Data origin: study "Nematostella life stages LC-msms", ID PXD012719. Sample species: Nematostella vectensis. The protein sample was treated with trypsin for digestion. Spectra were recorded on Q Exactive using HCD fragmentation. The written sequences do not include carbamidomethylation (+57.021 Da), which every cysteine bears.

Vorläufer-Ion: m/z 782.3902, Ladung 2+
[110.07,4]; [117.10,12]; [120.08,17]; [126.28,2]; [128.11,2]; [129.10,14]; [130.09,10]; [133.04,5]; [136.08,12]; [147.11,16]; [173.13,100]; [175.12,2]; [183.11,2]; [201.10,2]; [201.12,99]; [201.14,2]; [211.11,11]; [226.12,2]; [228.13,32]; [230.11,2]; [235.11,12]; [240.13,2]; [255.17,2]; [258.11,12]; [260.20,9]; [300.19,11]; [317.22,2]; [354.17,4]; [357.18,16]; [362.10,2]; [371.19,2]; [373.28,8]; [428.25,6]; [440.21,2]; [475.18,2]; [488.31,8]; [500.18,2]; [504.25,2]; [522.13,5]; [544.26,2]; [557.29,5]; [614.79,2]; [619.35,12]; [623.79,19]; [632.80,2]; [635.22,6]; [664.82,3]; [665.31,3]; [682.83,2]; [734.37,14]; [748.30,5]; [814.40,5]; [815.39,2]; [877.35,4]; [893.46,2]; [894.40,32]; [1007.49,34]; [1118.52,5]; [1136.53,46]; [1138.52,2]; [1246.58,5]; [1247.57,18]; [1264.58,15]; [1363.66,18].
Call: TVVQELCDMDLLK
Match probability: 0.99
Molecular formula: C66H114N16O23S2; Calculated mass: 1562.7684 Da; Precursor error: -1.6 ppm; Share of listed intensity explained: 82%; Cleavages seen: 11 of 12; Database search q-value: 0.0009; Source protein: Vitellogenin (NEMVEDRAFT_v1g205229, A7S177); Position in protein: 493-505; Organism: Nematostella vectensis; Peptide ends: one end was not made by the enzyme; Order taken from the database: T1-V2
Peak assignments:
y1	147.11
y2	260.20
y3	373.28
y4	488.31
y5	619.35
y6	734.37
y7	894.40
y8	1007.49
y8^2	504.25
y9	1136.53
y10	1264.58
y10^2	632.80
y11	1363.66
b2	201.12
b3	300.19
b4	428.25
b5	557.29
y1-H2O	129.10
y1-NH3	130.09
y9-H2O	1118.52
y10-H2O	1246.58
y10-NH3	1247.57
y10-H2O^2	623.79
b2-H2O	183.11
a2	173.13
internal-VQ	228.13
internal-QE-CO	230.11
internal-QE	258.11
internal-VQE	357.18
internal-DMD	362.10
internal-QEL	371.19
internal-DMDL	475.18
internal-CDMD	522.13
imm. C(cam)	133.04